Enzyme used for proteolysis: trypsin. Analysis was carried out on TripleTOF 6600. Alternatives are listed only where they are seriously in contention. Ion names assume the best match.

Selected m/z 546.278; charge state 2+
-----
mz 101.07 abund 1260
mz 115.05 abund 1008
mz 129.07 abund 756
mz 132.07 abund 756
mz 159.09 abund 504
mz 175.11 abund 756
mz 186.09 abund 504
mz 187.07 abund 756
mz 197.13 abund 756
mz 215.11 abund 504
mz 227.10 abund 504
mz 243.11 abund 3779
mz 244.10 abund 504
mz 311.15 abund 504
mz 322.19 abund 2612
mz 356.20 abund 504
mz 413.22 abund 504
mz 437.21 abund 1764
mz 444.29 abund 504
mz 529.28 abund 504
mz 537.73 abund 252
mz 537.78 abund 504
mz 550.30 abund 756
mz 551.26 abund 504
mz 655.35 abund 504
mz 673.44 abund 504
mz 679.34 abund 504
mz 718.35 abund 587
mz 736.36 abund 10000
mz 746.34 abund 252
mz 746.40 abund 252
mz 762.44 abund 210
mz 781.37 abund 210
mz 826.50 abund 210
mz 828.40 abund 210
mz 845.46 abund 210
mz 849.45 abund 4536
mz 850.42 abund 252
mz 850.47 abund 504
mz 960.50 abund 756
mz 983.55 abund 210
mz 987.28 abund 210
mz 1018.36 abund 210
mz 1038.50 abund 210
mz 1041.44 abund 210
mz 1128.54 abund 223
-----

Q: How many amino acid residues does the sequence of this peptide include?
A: Its length is 10 residues.

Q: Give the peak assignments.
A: {"y2 +FR": 322.19, "y3 +D": 437.21, "y4 +L": 550.30, "y5 +E": 679.34, "y6 +G": 736.36, "y7 +I": 849.45, "b2 +GG": 115.05, "b3 +Q": 243.11, "b5 +IG": 413.22, "b7 +EL": 655.35, "y6-H2O": 718.35, "a3": 215.11, "Q immonium": 101.07}

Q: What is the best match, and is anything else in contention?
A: GGQIGELDFR (prob. 99%)

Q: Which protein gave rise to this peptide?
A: Zeta-carotene desaturase (LOC101493508, A0A1S2XWV1), residues 164 to 173.

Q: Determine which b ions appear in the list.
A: b2, b3, b5 and b7.

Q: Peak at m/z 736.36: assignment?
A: At m/z 736.36: y6, corresponding to the last 6 residues (GELDFR), charge 1+.

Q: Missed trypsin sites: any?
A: None.